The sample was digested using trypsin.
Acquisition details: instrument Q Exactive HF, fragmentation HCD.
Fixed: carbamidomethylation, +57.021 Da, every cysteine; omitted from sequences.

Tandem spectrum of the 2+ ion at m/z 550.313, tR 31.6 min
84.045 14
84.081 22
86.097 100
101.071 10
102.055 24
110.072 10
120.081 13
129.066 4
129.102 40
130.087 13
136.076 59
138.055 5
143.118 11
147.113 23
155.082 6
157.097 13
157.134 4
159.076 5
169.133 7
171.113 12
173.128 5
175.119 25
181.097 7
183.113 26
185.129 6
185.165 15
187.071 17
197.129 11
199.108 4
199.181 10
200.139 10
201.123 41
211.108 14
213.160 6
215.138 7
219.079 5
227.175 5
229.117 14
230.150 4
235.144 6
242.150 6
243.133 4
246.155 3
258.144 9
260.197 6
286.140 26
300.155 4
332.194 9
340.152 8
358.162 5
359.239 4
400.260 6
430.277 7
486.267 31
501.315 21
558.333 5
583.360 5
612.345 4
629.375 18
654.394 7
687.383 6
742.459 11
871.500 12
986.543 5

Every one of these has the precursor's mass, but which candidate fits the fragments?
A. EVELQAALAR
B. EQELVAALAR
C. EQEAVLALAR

A, i.e. EVELQAALAR. Matched b and y ions per candidate: 10 for A, 5 for B and 4 for C.

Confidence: 99%
Identified fragments:
175.119 y1
246.155 y2
359.239 y3
430.277 y4
501.315 y5
629.375 y6
742.459 y7
871.500 y8
229.117 b2
358.162 b3
612.345 y6-NH3
211.108 b2-H2O
340.152 b3-H2O
102.055 a1
201.123 a2
84.045 imm. E-H2O
86.097 imm. L/I
101.071 imm. Q